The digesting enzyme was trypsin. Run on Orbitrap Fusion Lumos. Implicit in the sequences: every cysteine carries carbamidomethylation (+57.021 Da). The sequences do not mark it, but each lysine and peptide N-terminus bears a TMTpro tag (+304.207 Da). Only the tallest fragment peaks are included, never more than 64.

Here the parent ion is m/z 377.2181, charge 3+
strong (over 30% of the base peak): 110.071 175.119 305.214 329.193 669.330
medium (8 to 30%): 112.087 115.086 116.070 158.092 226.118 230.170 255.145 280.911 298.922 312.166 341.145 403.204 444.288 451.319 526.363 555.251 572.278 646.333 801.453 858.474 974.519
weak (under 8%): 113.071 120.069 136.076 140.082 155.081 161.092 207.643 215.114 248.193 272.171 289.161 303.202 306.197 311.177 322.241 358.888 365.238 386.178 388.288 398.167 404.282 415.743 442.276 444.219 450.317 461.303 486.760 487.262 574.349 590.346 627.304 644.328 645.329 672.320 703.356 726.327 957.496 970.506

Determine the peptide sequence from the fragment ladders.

Precursor record: m/z 377.2181 | charge 3+ | neutral mass 1128.632 Da.

y-ion series, C-terminus onward, starting at 19.018 (water plus a proton):
y1 175.119: +156.101 = R
y2 272.171: +97.052 = P
y3 329.193: +57.022 = G
y4 444.219: +115.026 = D
y5 572.278: +128.059 = Q
y6 669.330: +97.052 = P
Between the last y ion and the whole peptide (MH+): 460.31 = R with the terminal +304.21

b ladder as read from the N-terminus, with a proton (1.007) as the base:
b? 801.453: +800.446 = a gap that this step does not resolve
b? 858.474: +57.021 = G
Difference between MH+ less water and the last b ion: 253.16 = a gap that could be P + R

RPQDGPR, calculated mass 1128.632 Da, is the peptide that was matched.

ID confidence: firm
Fragment ions: 175.119 y1+; 272.171 y2+; 329.193 y3+; 444.219 y4+; 572.278 y5+; 669.330 y6+; 801.453 b4+; 858.474 b5+; 158.092 y1-NH3+; 255.145 y2-NH3+; 312.166 y3-NH3+; 555.251 y5-NH3+; 155.081 GP internal; 226.118 PQ internal; 341.145 PQD internal; 398.167 PQDG internal; 112.087 imm(R-NH3); 305.214 tag ion